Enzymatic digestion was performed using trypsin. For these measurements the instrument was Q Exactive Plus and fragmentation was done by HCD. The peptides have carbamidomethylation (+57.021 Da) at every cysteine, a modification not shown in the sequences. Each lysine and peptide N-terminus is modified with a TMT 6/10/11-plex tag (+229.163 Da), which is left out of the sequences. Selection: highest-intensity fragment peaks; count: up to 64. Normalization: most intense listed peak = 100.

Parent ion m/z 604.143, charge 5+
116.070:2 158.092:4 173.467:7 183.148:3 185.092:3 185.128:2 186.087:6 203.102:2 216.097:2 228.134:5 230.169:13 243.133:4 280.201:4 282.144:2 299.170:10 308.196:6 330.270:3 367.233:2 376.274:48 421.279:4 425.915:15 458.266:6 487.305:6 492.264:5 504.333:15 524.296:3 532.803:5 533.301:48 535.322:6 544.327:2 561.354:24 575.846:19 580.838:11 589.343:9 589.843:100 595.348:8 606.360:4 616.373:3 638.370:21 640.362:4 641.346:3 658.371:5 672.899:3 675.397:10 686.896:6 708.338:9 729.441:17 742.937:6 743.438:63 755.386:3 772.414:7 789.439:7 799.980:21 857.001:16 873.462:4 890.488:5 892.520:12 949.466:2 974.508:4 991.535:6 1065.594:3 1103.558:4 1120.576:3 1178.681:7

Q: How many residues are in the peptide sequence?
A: Residue count: 21.

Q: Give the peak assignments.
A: y1 +K = 376.274, y2 +Q = 504.333, y3 +G = 561.354, y4 +N = 675.397, y5 +N = 789.439, y6 +T = 890.488, y7 +T = 991.535, y8 +E = 1120.576, b2 +FD = 492.264, b4 +TD = 708.338, b5 +K = 1065.594, b5 2+ = 533.301, b6 +L = 1178.681, b6 2+ = 589.843, b7 2+ +P = 638.370, b8 2+ +P = 686.896, b9 2+ +I = 743.438, b10 2+ +L = 799.980, b11 2+ +N = 857.001, b12 2+ +A = 892.520, y2-NH3 = 487.305, y3-NH3 = 544.327, y4-NH3 = 658.371, y5-NH3 = 772.414, y6-NH3 = 873.462, y7-NH3 = 974.508, y8-NH3 = 1103.558, b5-H2O 2+ = 524.296, b6-H2O 2+ = 580.838, NA-CO internal = 158.092, TT-H2O internal = 185.092, AL internal = 185.128, NA internal = 186.087, TT internal = 203.102, TN internal = 216.097, LN internal = 228.134, LE internal = 243.133, LNA internal = 299.170, LPP internal = 308.196, LPPI internal = 421.279, PPILN internal = 535.322, PPILNA internal = 606.360, whole tag = 230.169

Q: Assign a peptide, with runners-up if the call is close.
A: FDTDKLPPILNALETTNNGQK (99%)

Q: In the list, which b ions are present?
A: b2, b4, b5, b6, b7, b8, b9, b10, b11 and b12.

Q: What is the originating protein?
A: ATP synthase subunit beta (CTHT_0006240, G0RYC9, Chaetomium thermophilum), residues 67 to 87.